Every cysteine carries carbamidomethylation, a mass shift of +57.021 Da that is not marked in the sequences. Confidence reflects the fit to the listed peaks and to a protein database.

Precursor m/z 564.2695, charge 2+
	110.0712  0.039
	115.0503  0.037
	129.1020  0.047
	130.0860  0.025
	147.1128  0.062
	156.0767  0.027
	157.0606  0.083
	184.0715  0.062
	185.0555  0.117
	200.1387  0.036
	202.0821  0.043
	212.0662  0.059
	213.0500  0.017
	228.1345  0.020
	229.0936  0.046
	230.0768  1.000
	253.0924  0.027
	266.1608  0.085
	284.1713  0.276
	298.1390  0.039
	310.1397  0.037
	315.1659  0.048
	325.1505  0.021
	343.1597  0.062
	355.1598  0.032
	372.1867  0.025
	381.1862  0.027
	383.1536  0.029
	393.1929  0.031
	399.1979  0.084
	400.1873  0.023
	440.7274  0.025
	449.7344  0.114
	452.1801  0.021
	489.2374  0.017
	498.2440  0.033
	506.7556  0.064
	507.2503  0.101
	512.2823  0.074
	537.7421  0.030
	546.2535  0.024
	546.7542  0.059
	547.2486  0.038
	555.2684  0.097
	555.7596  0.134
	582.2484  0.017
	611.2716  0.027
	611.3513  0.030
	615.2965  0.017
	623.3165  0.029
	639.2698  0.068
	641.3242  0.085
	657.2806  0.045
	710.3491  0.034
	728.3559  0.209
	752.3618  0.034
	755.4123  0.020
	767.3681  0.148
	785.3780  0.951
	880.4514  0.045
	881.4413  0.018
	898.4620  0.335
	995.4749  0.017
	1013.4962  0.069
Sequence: NN(+0.98)LGSEIDHK (75%); alternatively N(+0.98)NLGSEIDHK (20%)
Positional isomers that this scan does not fully resolve.
Neutral mass: 1126.524 Da
Marked peaks, assuming the first:
imm(H)	110.0712
y1-H2O	129.1020
y1-NH3	130.0860
y1	147.1128
a2	202.0821
b2-H2O	212.0662
b2-NH3	213.0500
b2	230.0768
internal-DH	253.0924
y2-H2O	266.1608
y2	284.1713
a3	315.1659
b3-H2O	325.1505
b3	343.1597
y3-H2O	381.1862
b4-NH3	383.1536
y7 2+	393.1929
y3	399.1979
y8-H2O 2+	440.7274
y8 2+	449.7344
y9-H2O 2+	498.2440
y9 2+	507.2503
y4	512.2823
precursor-H2O 2+	555.2684
precursor-NH3 2+	555.7596
y5-H2O	623.3165
y5	641.3242
y6-H2O	710.3491
y6	728.3559
y7-H2O	767.3681
y7	785.3780
y8-H2O	880.4514
y8-NH3	881.4413
y8	898.4620
y9-H2O	995.4749
y9	1013.4962

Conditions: Experimental condition: run type: standard; material: synthetic tryptic peptide pool. Peptides were fragmented with HCD and the spectra were recorded on Orbitrap Fusion ETD. The peptides are synthetic standards.